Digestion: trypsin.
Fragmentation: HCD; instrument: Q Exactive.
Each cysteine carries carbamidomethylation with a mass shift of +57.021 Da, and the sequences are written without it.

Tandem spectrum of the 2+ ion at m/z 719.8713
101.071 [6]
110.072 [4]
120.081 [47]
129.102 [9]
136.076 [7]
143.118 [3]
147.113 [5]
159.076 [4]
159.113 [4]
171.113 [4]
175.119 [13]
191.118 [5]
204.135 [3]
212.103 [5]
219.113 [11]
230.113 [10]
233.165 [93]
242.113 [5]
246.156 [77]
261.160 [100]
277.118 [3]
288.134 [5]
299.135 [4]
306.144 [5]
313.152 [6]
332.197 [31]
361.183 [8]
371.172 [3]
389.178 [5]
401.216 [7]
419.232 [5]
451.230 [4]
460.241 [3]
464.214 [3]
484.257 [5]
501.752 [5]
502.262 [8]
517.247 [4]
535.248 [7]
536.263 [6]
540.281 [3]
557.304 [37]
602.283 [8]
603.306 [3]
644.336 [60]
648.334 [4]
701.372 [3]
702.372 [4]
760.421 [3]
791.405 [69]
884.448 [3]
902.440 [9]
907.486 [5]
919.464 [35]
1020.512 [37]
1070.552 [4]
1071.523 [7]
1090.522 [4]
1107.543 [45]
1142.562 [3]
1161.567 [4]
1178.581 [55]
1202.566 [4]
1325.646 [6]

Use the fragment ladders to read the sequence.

Precursor at m/z 719.8713 and 2+, hence neutral mass 1437.728 Da.

The y ladder begins at 19.018 (water plus a proton) and is read from the C-terminus:
y1 175.119: +156.101 = R
y2 246.156: +71.037 = A
y3 361.183: +115.027 = D
y5 557.304: +196.121 = a gap consistent with P + V
y6 644.336: +87.032 = S
y7 791.405: +147.069 = F
y8 919.464: +128.059 = Q
y9 1020.512: +101.048 = T
y10 1107.543: +87.031 = S
y11 1178.581: +71.038 = A
y12 1325.646: +147.065 = F
Final y -> MH+: 113.09 = L/I

For the b series, read from the N-terminus and start from a proton (1.007):
b2 261.160: +260.153 = a gap consistent with F + L/I
b3 332.197: +71.037 = A
b4 419.232: +87.035 = S
b6 648.334: +229.102 = a gap consistent with Q + T

So far the sequence reads LFASTQFS[196.121 Da]DAR, with masses in place of the unread parts. Each L may be isoleucine.

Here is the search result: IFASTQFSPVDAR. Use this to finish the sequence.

196.121: PV, 196.121 by calculation
Total: 1437.725 Da calculated, 1437.728 Da from the precursor.

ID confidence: near certain, 99%
Assignments: 101.07 is immonium Q; 120.08 is immonium F; 159.08 is int AS; 175.12 is y1; 191.12 is int FA-CO; 212.10 is int TQ-H2O; 219.11 is int FA; 230.11 is int TQ; 233.17 is a2; 246.16 is y2; 261.16 is b2; 288.13 is int FAS-H2O; 306.14 is int FAS; 332.20 is b3; 361.18 is y3; 401.22 is b4-H2O; 419.23 is b4; 451.23 is y8-H2O(2+); 464.21 is int STQF; 501.75 is y9-H2O(2+); 502.26 is b5-H2O; 540.28 is y5-NH3; 557.30 is y5; 644.34 is y6; 648.33 is b6; 791.41 is y7; 902.44 is y8-NH3; 919.46 is y8; 1020.51 is y9; 1090.52 is y10-NH3; 1107.54 is y10; 1178.58 is y11; 1325.65 is y12